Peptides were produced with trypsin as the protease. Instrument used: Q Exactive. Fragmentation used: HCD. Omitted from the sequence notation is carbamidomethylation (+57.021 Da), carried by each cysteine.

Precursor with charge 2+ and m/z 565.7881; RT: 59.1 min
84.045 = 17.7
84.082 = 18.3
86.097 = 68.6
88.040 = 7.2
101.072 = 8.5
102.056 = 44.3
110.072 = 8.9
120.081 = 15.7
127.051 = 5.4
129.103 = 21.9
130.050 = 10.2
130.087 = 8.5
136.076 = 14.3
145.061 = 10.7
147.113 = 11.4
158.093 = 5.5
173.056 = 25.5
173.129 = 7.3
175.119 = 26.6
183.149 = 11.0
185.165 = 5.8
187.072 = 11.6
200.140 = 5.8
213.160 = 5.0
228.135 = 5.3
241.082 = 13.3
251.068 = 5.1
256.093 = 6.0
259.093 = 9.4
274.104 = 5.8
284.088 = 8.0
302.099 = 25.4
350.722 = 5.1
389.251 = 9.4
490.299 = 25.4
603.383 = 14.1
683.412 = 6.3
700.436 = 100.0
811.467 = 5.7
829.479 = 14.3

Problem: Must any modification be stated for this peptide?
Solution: Nope.

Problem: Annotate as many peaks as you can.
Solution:
84.045	imm(E-18)
86.097	imm(L/I)
88.040	a(1)
102.056	imm(E)
145.061	a(2)
158.093	y(1)-17
173.056	b(2)
175.119	y(1)
187.072	internal GE
241.082	internal EE-18
259.093	internal EE
274.104	a(3)
284.088	b(3)-18
302.099	b(3)
350.722	y(6)(2+)
389.251	y(3)
490.299	y(4)
603.383	y(5)
683.412	y(6)-17
700.436	y(6)
811.467	y(7)-18
829.479	y(7)

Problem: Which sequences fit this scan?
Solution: DGEEPLTTLR [99%]